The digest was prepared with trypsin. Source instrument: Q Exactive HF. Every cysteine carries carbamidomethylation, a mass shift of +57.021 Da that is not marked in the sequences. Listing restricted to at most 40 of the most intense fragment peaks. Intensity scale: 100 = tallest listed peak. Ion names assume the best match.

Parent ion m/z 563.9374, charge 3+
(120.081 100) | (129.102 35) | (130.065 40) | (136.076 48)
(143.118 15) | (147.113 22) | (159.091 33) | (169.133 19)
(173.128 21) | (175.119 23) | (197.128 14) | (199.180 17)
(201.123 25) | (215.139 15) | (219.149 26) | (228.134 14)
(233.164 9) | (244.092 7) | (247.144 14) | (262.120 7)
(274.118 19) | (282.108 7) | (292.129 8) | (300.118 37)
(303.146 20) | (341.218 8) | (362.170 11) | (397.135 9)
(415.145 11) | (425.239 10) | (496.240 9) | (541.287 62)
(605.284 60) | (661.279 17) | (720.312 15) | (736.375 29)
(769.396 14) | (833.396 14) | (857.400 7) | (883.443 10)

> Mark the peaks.
Imm-F: 120.081
Imm-W: 159.091
y1: 175.119
a2: 219.149
b2: 247.144
int DPS-H2O: 282.108
int DPS: 300.118
y4++: 303.146
b3: 362.170
int DPSD: 415.145
int DPVL: 425.239
int PSDPV: 496.240
y4-CH4SO: 541.287
y4: 605.284
b6: 661.279
y5: 720.312
y6-CH4SO: 769.396
y6: 833.396
b8: 857.400

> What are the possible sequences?
VFDPSDPVLDPM[Oxidation]WR (good, 95%)

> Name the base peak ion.
The peak at m/z 120.081 is the ion Imm-F, which here means the immonium ion of phenylalanine.